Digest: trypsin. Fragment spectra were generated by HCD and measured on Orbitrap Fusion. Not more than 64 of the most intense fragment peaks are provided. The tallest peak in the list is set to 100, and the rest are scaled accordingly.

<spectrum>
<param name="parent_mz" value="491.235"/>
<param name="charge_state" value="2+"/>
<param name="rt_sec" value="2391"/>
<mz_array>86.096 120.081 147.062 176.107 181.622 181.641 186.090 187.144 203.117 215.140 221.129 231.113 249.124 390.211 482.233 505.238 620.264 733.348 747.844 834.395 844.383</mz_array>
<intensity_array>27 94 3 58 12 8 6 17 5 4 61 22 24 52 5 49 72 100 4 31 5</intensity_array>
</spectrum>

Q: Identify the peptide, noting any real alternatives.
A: FTLDDGTGR
P(correct): 0.99

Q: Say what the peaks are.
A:
mz,ion
86.096,immonium L/I
120.081,immonium F
187.144,TL-CO internal
215.140,TL internal
221.129,a2
231.113,b2-H2O
249.124,b2
390.211,y4
482.233,parent-H2O²⁺
505.238,y5
620.264,y6
733.348,y7
834.395,y8

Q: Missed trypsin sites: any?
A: Missed cleavages: none.

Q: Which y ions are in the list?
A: y4, y5, y6, y7 and y8.

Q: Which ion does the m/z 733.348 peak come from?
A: Assignment for m/z 733.348: y7, i.e. the last 7 residues (LDDGTGR), charge 1+.

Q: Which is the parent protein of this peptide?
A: Replication protein A 32 kDa subunit A (RPA2A, Q9ZQ19), residues 92 to 100.